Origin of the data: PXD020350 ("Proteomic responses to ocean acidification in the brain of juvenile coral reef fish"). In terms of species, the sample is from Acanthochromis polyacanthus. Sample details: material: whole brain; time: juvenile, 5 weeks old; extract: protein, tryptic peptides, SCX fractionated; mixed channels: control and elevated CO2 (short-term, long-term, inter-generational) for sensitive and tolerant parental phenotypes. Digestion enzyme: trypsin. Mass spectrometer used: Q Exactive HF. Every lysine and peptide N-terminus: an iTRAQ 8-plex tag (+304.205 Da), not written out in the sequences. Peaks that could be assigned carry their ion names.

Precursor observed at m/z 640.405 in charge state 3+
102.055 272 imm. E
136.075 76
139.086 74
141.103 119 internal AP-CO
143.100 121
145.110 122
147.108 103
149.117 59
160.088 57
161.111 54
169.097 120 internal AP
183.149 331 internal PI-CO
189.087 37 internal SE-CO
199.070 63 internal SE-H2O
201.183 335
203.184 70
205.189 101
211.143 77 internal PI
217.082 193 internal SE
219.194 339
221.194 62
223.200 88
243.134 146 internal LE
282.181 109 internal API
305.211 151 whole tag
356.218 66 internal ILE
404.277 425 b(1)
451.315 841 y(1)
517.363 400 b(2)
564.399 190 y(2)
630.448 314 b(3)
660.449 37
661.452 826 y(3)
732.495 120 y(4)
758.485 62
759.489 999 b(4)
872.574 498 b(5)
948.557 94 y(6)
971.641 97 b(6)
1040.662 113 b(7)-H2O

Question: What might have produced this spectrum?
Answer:
1) VILELVSEAPIK [99%]

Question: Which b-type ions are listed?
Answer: b1, b2, b3, b4, b5 and b6.

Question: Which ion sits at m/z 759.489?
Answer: The peak at m/z 759.489 is b(4): the first 4 residues (VILE), charge 1+.

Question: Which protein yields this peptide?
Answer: Heterogeneous nuclear ribonucleoprotein K (A0A3Q1ENS1), residues 185 to 196.

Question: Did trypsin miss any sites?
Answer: No.